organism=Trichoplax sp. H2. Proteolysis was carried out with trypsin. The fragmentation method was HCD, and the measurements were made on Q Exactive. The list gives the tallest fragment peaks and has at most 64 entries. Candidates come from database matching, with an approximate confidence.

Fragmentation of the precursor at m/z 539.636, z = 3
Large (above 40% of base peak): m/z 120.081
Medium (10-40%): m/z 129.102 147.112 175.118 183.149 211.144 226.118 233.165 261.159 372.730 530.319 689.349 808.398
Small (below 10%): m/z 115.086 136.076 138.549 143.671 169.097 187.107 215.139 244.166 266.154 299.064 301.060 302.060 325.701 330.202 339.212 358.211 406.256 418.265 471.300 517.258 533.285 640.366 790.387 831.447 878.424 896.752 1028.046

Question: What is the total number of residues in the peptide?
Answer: Residues: 15.

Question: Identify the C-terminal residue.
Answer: Lysine (K)

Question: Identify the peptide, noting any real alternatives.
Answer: FLIPLPQSSTDIGTK [99%]

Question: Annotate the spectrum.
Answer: 120.081: immonium F, 129.102: y1-H2O, 147.112: y1, 183.149: int. IP-CO, 211.144: int. IP, 226.118: int. PQ, 233.165: a2, 261.159: b2, 418.265: y4, 471.300: b4, 517.258: y10++, 533.285: y5, 790.387: y8-H2O, 808.398: y8

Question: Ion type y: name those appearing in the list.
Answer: y1, y4, y5, y8 and y10.

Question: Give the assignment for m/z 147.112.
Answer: Identity of m/z 147.112: y1 - the last residue (K), charge 1+.